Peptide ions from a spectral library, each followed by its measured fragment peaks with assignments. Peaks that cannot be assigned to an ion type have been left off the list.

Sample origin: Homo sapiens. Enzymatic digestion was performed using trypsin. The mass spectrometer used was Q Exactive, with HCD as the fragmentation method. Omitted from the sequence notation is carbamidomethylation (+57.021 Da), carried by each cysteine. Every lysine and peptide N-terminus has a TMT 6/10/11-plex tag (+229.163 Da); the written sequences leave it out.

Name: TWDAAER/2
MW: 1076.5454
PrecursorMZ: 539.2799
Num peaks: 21
158.092 15 y1-NH3
159.092 5 W immonium
175.119 83 y1
230.170 58 cleaved tag
287.135 13 y2-NH3
302.113 3 int WD
303.223 5 a1
331.218 18 b1
358.172 3 y3-NH3
429.210 3 y4-NH3
446.236 100 y4
517.298 5 b2
561.263 5 y5
632.324 90 b3
675.365 4 a4
703.361 43 b4
746.404 9 a5
747.342 14 y6
774.398 28 b5
875.446 4 a6
903.443 4 b6
Estimated probability: 0.99

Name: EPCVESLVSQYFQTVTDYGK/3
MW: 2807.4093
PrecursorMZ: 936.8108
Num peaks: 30
120.081 20 F immonium
136.076 22 Y immonium
201.124 11 int SL
216.098 27 int SQ
230.170 48 cleaved tag
276.134 12 int FQ
331.218 13 a1
359.213 41 b1
376.276 29 y1
379.162 12 int SQY
433.298 79 y2
596.361 95 y3
616.296 35 b3
711.389 34 y4
715.366 35 b4
812.437 100 y5
844.409 36 b5
911.506 24 y6
913.430 56 b6-H2O
931.441 69 b6
1012.554 32 y7
1016.530 15 a7
1026.515 13 b7-H2O
1044.525 72 b7
1143.594 44 b8
1212.617 12 b9-H2O
1230.627 13 b9
1287.681 11 y9
1340.677 12 b10-H2O
1358.682 15 b10
Estimated probability: 0.99

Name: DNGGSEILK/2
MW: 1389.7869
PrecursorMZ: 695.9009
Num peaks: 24
230.170 100 cleaved tag
345.197 46 b1
376.276 68 y1
431.245 9 a2
459.240 14 b2
489.360 39 y2
516.262 9 b3
573.285 15 b4
602.445 18 y3
632.319 5 a5
660.312 19 b5
686.895 12 parent-H2O 2+
687.391 18 parent-NH3 2+
731.486 5 y4
761.361 21 a6
771.347 5 b6-H2O
772.333 5 b6-NH3
789.357 71 b6
874.449 14 a7
875.540 5 y6
902.442 42 b7
932.561 11 y7
1015.526 23 b8
1046.609 18 y8
Estimated probability: 0.99

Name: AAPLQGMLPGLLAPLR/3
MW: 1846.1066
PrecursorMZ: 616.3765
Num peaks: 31
155.082 29 int PG
175.119 16 y1
183.149 9 int PL-CO
186.088 10 int QG
211.144 8 int PL
230.170 9 cleaved tag
268.166 28 int LPG
301.208 15 b1
339.203 8 int PLQ
344.250 8 a2
368.230 23 y3-NH3
372.245 80 b2
381.250 8 int LPGL
385.256 15 y3
418.772 6 y8 2+
439.267 8 y4-NH3
452.288 7 int PGLLA
456.293 23 y4
469.297 10 b3
554.387 11 a4
569.377 26 y5
582.382 50 b4
682.459 10 y6
710.440 16 b5
739.483 27 y7
767.462 77 b6
836.536 100 y8
870.507 15 a7
898.502 21 b7
949.621 7 y9
1137.680 5 y11
Estimated probability: 0.99

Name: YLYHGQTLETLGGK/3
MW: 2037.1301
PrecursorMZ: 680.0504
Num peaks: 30
186.087 8 int GQ
187.144 12 int TL-CO
215.139 8 int TL
230.170 62 cleaved tag
365.238 9 a1
376.275 23 y1
393.233 22 b1
403.723 38 b4 2+
432.234 42 b5 2+
433.298 24 y2
478.323 7 a2
490.319 100 y3
496.263 53 b6 2+
506.318 50 b2
537.782 84 b7-H2O 2+
546.786 23 b7 2+
603.331 9 b8 2+
603.402 35 y4
641.385 14 a3
667.851 8 b9 2+
669.381 96 b3
704.451 39 y5
709.365 8 b10-H2O 2+
778.442 12 a4
806.438 25 b4
815.483 9 y6-H2O
833.494 27 y6
863.463 10 b5
946.571 10 y7
991.523 7 b6
Estimated probability: 0.99